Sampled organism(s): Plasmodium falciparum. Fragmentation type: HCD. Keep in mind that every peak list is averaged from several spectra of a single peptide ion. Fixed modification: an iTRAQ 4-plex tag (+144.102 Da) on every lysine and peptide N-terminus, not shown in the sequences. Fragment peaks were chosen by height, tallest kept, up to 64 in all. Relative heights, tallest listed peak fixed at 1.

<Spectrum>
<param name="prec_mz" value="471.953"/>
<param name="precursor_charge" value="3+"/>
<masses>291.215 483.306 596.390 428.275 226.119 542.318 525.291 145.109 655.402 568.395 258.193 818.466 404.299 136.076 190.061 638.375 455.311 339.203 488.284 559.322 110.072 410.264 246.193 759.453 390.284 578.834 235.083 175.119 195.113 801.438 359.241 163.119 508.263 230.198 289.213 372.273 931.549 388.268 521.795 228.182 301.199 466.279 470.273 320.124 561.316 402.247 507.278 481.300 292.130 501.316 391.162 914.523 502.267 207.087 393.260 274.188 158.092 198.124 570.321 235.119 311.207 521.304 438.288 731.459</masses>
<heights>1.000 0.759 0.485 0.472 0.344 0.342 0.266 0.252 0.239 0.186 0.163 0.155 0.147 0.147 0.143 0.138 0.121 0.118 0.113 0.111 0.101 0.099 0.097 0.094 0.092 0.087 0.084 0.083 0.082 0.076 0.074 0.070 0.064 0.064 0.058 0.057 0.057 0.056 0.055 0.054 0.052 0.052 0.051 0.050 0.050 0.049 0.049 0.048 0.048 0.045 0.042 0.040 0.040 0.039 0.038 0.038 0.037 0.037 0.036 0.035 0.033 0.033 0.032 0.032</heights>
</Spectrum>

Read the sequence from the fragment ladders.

Precursor m/z 471.953 at 3+ works out to 1412.837 Da neutral mass.

The y series is read from the C-terminus and starts from water plus a proton (19.018):
y1 291.215: +272.197 = K(+144.10)
y2 428.275: +137.060 = H
y3 542.318: +114.043 = N
y4 655.402: +113.084 = L/I
y5 818.466: +163.064 = Y
y6 931.549: +113.083 = L/I
Gap between the last y ion and the whole peptide (MH+): 482.30 = residues left unassigned

b ladder from the N-terminus, baseline proton = 1.007:
b1 258.193: +257.186 = L/I with the terminal +144.10
b3 483.306: +225.113 = possibly P + Q (order not shown)
b4 596.390: +113.084 = L/I
b5 759.453: +163.063 = Y

From these steps alone: L<gap 225.113>LYLNHK. Mass does not tell L from I, so L stands for either.

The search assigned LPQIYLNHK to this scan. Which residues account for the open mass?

Gap 225.113 -> PQ (225.111)
Peptide mass: 1412.838 Da (calculated).

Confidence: high
Identified fragments: y1 at 291.22, b3 at 483.31, b4 at 596.39, y2 at 428.28, internal PQ at 226.12, y3 at 542.32, y3-NH3 at 525.29, tag ion at 145.11, y4 at 655.40, a4 at 568.40, b1 at 258.19, y5 at 818.47, Imm-Y at 136.08, y4-NH3 at 638.38, a3 at 455.31, internal PQI at 339.20, Imm-H at 110.07, y2-H2O at 410.26, b5 at 759.45, y8++ at 578.83, y5-NH3 at 801.44, a1 at 230.20, y6 at 931.55, y7-NH3++ at 521.80, y6++ at 466.28, y6-NH3 at 914.52, internal PQIY at 502.27, y1-NH3 at 274.19, internal PQ-CO at 198.12, y8-NH3++ at 570.32, a5 at 731.46